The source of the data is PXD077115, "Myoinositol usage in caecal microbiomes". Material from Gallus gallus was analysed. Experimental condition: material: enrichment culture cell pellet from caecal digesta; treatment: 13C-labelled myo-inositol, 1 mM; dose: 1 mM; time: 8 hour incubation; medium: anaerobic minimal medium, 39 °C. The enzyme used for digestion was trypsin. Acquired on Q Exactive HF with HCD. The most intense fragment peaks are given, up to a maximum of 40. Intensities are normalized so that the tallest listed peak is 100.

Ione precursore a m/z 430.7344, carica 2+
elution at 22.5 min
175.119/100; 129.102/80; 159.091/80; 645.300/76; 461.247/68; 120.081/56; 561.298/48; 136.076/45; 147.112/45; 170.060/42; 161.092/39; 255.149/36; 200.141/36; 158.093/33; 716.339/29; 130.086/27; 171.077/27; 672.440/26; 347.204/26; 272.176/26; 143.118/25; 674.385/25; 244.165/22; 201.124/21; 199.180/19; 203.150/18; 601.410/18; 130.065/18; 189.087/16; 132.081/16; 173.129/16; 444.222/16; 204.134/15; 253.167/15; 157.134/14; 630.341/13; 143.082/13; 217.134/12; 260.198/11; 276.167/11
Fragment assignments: 175.119 is y1+ +R, 561.298 is y5+, 674.385 is y6+ +L, 158.093 is y1-NH3+, 272.176 is a2+, 159.091 is imm W
Likeliest peptide: WLSEAVR
Certainty: 95%
Mods: none
Formula: C39H61N11O11
Calculated mass: 859.4552 Da
Bond coverage: 3 of 6
Residues whose order the peaks leave open: S3-V6